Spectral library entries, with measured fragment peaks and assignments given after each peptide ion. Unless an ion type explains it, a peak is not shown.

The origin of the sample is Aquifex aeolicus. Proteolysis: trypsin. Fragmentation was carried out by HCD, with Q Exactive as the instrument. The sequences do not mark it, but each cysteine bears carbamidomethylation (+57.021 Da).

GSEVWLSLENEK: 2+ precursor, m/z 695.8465
```text
159.091=30 = immonium W
183.112=10 = int LS-18
201.123=29 = int LS
215.138=19 = int LE-28
229.117=16 = int EV
243.134=18 = int LE
256.092=75 = b_3-18
274.103=65 = b_3
345.176=15 = a_4
355.162=11 = b_4-18
373.171=27 = b_4
390.198=25 = y_3
519.240=25 = y_4
559.250=11 = b_5
632.331=20 = y_5
719.357=79 = y_6
814.423=8 = y_7-18
832.441=81 = y_7
1018.521=100 = y_8
1117.582=18 = y_9
```
Posterior probability: 99%